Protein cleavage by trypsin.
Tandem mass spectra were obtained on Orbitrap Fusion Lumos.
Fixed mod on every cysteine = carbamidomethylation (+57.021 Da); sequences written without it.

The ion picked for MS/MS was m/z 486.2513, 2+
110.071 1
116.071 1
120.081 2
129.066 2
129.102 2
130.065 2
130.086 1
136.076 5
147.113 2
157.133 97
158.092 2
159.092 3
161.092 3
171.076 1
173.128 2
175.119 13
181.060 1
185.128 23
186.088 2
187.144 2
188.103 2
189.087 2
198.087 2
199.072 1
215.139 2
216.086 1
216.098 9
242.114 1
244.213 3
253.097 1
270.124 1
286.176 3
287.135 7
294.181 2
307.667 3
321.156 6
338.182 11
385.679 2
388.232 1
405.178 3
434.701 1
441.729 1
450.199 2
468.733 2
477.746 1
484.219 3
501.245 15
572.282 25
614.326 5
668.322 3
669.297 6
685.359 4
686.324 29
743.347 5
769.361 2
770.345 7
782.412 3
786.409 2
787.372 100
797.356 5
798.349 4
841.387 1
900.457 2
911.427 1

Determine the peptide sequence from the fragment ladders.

Precursor (2+) at m/z 486.2513: neutral mass 970.488 Da.

y series from the C-terminal end, starting value H2O + H+ (19.018):
y1 175.119: +156.101 = R
y2 338.182: +163.063 = Y
y3 501.245: +163.063 = Y
y4 572.282: +71.037 = A
y5 686.324: +114.042 = N
y6 787.372: +101.048 = T
y7 900.457: +113.085 = L/I
The whole peptide (MH+) lies 71.04 above the last y ion, matching A

In the b series, reading runs from the N-terminus and begins at a proton (1.007):
b2 185.128: +184.121 = a mass that would fit A + L/I
b3 286.176: +101.048 = T

matched_peptide = AITNAYYR; calculated_mass = 970.487 Da. Note that the steps do not separate L from I.

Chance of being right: 0.99
Peak assignments: 175.119 y1, 338.182 y2, 501.245 y3, 572.282 y4, 686.324 y5, 787.372 y6, 900.457 y7, 185.128 b2, 286.176 b3, 158.092 y1-NH3, 321.156 y2-NH3, 484.219 y3-NH3, 669.297 y5-NH3, 769.361 y6-H2O, 770.345 y6-NH3, 385.679 y6-NH3^2, 441.729 y7-H2O^2, 157.133 a2, 186.088 int(NA), 187.144 int(IT-CO), 188.103 int(TN-CO), 198.087 int(TN-H2O), 215.139 int(IT), 216.098 int(TN), 287.135 int(TNA), 450.199 int(TNAY), 136.076 immonium Y